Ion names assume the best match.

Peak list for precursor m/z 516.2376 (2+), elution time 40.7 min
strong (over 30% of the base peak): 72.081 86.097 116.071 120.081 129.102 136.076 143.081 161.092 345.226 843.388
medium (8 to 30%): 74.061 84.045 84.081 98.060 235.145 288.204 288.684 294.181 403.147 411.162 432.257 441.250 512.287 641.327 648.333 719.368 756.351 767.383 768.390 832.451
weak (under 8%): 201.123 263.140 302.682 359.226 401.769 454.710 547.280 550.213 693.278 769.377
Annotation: 161.09 a2+, 120.08 F immonium, 129.10 y1-H2O+, 843.39 y7+, 84.08 K-NH3 immonium, 294.18 y2+, 441.25 y3+, 84.05 E-H2O immonium, 74.06 T immonium, 403.15 internal-SDEA, 512.29 y4+, 641.33 y5+, 756.35 y6+
First choice: STSDEAFFK (confidence 99%)
Modifications: none | Calculated mass: 1030.4607 Da | Share of listed intensity explained: 35% | Bonds covered: 6 of 8 | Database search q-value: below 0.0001
Probable second peptide in the scan: HGKAPILIATDVASR (3+), giving 432.26 y4+, 547.28 y5+, 648.33 y6+, 719.37 y7+, 832.45 y8+

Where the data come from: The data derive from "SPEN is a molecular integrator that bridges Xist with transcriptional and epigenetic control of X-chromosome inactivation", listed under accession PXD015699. Organism: Mus musculus. Sample conditions: material: nuclear extract; extract: GFP-trap immunoprecipitate. The proteins had been digested by trypsin. The instrument was Q Exactive HF-X, and the fragmentation method was HCD.